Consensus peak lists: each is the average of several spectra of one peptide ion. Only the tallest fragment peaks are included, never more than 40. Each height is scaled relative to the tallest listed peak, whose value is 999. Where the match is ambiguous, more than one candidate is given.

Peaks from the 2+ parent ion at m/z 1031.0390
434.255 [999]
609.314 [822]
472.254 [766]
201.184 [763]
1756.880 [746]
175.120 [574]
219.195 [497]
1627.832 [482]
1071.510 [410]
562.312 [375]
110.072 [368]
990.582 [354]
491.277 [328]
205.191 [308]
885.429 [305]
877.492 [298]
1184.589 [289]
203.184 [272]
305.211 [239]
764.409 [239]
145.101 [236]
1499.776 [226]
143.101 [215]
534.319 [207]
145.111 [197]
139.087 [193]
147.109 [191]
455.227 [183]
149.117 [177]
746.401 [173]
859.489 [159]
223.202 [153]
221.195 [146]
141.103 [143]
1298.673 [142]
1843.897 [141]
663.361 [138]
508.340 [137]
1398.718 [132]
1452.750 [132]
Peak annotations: 175.120: y1 +R, 472.254: y4 +PAE, 609.314: y5 +H, 885.429: y7 +FE, 1071.510: y8 +W, 1184.589: y9 +L, 1398.718: y11 +TL, 1499.776: y12 +T, 1627.832: y14 +GA, 434.255: b1 +(itraq8)-E, 491.277: b2 +G, 562.312: b3 +A, 663.361: b4 +T, 764.409: b5 +T, 877.492: b6 +L, 990.582: b7 +L, 1452.750: b10 +WFE, 455.227: y4-NH3, 746.401: b5-H2O, 859.489: b6-H2O, 534.319: a3, 110.072: immonium H, 305.211: tag ion
Best candidate: (itraq8)-EGATTLLWFEHPAER, 99%
Molecular formula: C87[13C]7H141N24[15N]O27
Share of listed intensity explained: 64%
Backbone bonds with an ion: 11 of 14
From protein: tRNA-modifying protein YgfZ (ygfZ, P0ADE8)
Stretches of unproven order: F9-E10, P12-E14

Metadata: The sample originates from Escherichia coli. The data were collected using HCD fragmentation.